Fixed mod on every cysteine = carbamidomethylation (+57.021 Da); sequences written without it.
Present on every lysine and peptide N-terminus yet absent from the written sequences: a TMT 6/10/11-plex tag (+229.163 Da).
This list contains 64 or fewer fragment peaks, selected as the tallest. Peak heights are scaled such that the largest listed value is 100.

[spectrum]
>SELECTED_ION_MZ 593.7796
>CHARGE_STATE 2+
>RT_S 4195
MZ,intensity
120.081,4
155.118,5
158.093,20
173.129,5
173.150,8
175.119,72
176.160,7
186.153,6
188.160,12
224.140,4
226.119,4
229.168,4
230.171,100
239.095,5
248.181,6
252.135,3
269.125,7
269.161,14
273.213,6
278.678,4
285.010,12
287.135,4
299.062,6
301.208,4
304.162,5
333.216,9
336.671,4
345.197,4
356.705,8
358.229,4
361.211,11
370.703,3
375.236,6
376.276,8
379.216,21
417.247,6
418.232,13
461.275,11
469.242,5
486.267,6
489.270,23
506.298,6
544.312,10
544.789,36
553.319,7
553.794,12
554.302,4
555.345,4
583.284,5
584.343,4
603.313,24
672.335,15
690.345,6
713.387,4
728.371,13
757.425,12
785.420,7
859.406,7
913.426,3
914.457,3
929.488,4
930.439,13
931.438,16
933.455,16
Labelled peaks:
175.119 y1
304.162 y2
417.247 y3
361.211 b1
418.232 b2
489.270 b3
603.313 b4
158.093 y1-NH3
287.135 y2-NH3
486.267 y4-H3PO4
728.371 y7-H3PO4
672.335 b5-H3PO4
785.420 b6-H3PO4
914.457 b7-H3PO4
333.216 a1
461.275 a3
544.789 precursor-H3PO4++
230.171 whole tag
Rank 1: MGANS(ph)LER
Est. probability: 99%
PTMs: phosphorylation on S5; Formula: C42[13C]4H81N13[15N]O18PS; Theoretical neutral mass: 1185.5416 Da; Precursor mass error: +2.6 ppm; Backbone bonds with an ion: 7 of 7; Protein: Heterogeneous nuclear ribonucleoprotein M (Hnrnpm, Q9D0E1); Species: Mus musculus; Measured neutral mass: 1185.545 Da; Order not shown by the fragments: none

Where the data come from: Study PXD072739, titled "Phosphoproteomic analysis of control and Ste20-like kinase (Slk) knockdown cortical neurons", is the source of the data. The sample was taken from Mus musculus. Experimental condition: material: cultured cortical neurons; time: 14-15 days in vitro; medium: Basal Medium Eagle with B-27, FBS, glucose, L-glutamine; extract: phosphopeptide enrichment; mixed conditions: control vector (channels 126-128C) and Slk knockdown shRNA (channels 129N-131). Digestion protease: trypsin. Acquisition details: instrument Q Exactive, fragmentation HCD.